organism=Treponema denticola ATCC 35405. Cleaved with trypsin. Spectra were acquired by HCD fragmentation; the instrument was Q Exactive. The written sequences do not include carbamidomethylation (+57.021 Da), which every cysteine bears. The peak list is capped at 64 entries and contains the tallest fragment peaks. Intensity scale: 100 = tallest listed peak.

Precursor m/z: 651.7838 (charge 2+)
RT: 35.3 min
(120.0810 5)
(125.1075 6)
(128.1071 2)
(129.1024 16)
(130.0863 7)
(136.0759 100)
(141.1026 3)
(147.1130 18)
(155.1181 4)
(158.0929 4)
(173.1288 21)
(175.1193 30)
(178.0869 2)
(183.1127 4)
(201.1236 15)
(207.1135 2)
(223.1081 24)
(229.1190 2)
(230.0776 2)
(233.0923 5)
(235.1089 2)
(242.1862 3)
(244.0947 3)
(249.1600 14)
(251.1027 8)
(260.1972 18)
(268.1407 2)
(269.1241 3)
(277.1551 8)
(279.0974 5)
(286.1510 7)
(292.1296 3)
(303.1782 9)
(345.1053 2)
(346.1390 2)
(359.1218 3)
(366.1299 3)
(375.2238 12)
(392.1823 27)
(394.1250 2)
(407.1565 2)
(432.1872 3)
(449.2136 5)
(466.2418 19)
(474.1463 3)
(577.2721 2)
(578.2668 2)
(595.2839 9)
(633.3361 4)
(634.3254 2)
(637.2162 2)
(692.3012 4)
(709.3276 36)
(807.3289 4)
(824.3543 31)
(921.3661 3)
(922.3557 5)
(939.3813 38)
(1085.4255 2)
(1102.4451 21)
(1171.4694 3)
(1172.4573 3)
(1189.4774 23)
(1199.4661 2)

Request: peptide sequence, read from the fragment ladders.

Precursor: m/z 651.7838; charge: 2+; neutral mass: 1301.553 Da.

y series, reading in from the C-terminus, initial value water plus a proton (19.018):
y1 175.1193: +156.1015 = R
y2 303.1782: +128.0589 = Q
y3 466.2418: +163.0636 = Y
y4 595.2839: +129.0421 = E
y5 709.3276: +114.0437 = N
y6 824.3543: +115.0267 = D
y7 939.3813: +115.0270 = D
y8 1102.4451: +163.0638 = Y
y9 1189.4774: +87.0323 = S
Subtracting the last y ion from MH+: 113.08 = L/I

Matched to LSYDDNEYQR, 1301.552 Da calc. Note that the steps do not separate L from I.

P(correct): 0.99
Assignments: 136.0759 = imm(Y) | 158.0929 = y1-NH3 | 173.1288 = a2 | 175.1193 = y1 | 183.1127 = b2-H2O | 201.1236 = b2 | 223.1081 = int. SY-CO | 230.0776 = int. DN | 233.0923 = int. SY-H2O | 244.0947 = int. NE | 251.1027 = int. SY | 279.0974 = int. YD | 286.1510 = y2-NH3 | 292.1296 = int. YQ | 303.1782 = y2 | 345.1053 = int. DDN | 359.1218 = int. DNE | 366.1299 = int. SYD | 394.1250 = int. YDD | 407.1565 = int. NEY | 449.2136 = y3-NH3 | 466.2418 = y3 | 474.1463 = int. DDNE | 577.2721 = y4-H2O | 595.2839 = y4 | 692.3012 = y5-NH3 | 709.3276 = y5 | 807.3289 = y6-NH3 | 824.3543 = y6 | 921.3661 = y7-H2O | 922.3557 = y7-NH3 | 939.3813 = y7 | 1085.4255 = y8-NH3 | 1102.4451 = y8 | 1171.4694 = y9-H2O | 1172.4573 = y9-NH3 | 1189.4774 = y9